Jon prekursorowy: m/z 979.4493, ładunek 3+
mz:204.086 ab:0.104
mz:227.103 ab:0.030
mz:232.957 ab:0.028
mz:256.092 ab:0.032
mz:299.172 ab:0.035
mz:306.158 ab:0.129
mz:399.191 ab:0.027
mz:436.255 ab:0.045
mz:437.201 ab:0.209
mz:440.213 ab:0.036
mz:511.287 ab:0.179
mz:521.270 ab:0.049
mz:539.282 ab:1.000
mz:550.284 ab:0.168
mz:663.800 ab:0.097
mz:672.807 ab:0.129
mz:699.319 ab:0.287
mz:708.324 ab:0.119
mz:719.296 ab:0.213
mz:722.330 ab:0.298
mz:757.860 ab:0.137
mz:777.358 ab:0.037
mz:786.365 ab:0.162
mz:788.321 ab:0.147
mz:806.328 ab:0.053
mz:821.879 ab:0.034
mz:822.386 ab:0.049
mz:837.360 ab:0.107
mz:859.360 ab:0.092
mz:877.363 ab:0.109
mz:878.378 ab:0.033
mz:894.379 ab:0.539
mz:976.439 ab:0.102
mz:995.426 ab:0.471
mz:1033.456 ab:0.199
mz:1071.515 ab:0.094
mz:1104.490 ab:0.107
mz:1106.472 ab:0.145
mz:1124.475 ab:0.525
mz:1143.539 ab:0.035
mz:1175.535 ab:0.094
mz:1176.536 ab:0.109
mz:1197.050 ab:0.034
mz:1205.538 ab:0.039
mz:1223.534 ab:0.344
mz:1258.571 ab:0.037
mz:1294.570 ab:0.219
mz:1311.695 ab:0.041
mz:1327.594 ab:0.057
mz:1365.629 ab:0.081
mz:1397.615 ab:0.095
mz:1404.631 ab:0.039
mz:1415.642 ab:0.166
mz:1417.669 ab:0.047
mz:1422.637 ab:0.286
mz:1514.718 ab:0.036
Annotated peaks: int(AVGA) = 299.172, y2 = 306.158, y3 = 437.201, a6 = 511.287, b6-H2O = 521.270, b6 = 539.282, y4 = 550.284, y6 = 722.330, y7 = 837.360, y8-NH3 = 877.363, y8 = 894.379, y9 = 995.426, b12 = 1071.515, y10-H2O = 1106.472, y10 = 1124.475, y11-H2O = 1205.538, y11 = 1223.534, y12 = 1294.570, y13 = 1365.629, b16-H2O = 1397.615, y14-H2O = 1404.631, b16 = 1415.642, y14 = 1422.637, b17 = 1514.718
Candidate: VGDGPIPGSGAYADSAVGAAVETGDGDIMMR
Confidence: 0.99
Modifications: none | Intensity explained: 66% | Bonds covered: 15 of 30 | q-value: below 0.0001 | Protein match: N(4)-(beta-N-acetylglucosaminyl)-L-asparaginase (NEZAVI_LOCUS3876, A0A9P0H3S2) | Order not fixed by the main ion series: V1-I6, P7-Y12, A13-A16, G26-D27, M30-R31

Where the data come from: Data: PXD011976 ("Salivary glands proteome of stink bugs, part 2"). Sample source (organism): Nezara viridula. Sample conditions: material: salivary glands; sex and stage: mature female; extract: soluble protein extract, trypsin digest. The sample was digested using trypsin. Measurements were performed with Q Exactive Plus as the instrument.